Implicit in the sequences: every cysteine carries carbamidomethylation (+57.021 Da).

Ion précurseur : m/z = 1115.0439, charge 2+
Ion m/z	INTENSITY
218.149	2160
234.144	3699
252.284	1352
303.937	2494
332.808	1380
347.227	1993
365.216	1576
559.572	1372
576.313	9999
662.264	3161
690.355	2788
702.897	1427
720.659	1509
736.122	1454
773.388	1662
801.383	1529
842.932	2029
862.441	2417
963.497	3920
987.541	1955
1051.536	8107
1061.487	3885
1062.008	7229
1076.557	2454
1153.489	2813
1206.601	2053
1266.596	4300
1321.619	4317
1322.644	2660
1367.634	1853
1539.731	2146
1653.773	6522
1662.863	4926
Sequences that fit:
1. DSSRTDSGAYILTATNPGGFAK (confidence 0.90)
Molecular formula: C95H149N27O35
Explained intensity: 44%
Cleavages seen: 8 of 21
Measured neutral mass: 2228.073 Da
Order not shown by the fragments: D1-D6, S7-I11, A14-T15, P17-G19, A21-K22
Identified fragments:
576.313	y6
1653.773	b16
1266.596	b12
963.497	y10
662.264	b6
690.355	y7
1076.557	y11
862.441	y9
218.149	y2
1539.731	b15
1367.634	b13
773.388	y8-H2O
365.216	y3

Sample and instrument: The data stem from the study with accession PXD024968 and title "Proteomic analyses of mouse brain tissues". Organism(s): Mus musculus. Protease: trypsin. Spectra from Q Exactive HF, fragmentation method HCD.